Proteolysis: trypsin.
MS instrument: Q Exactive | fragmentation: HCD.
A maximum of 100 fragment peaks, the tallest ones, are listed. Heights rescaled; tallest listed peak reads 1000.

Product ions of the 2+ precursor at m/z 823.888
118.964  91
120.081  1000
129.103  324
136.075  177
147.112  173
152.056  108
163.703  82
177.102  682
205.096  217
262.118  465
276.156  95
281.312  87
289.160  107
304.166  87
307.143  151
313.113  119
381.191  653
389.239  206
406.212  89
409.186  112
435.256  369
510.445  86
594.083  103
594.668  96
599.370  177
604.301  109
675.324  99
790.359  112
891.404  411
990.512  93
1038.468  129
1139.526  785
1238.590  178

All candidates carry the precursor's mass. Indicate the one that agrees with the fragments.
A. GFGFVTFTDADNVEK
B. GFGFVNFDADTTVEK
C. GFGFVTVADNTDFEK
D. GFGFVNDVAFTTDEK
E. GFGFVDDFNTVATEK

A.

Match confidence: 99%
Fragment assignments: 120.081 imm. F | 129.103 y1-H2O | 147.112 y1 | 177.102 a2 | 205.096 b2 | 262.118 b3 | 276.156 y2 | 304.166 internal-GFV | 381.191 a4 | 409.186 b4 | 604.301 y5 | 675.324 y6 | 790.359 y7 | 891.404 y8 | 1038.468 y9 | 1139.526 y10 | 1238.590 y11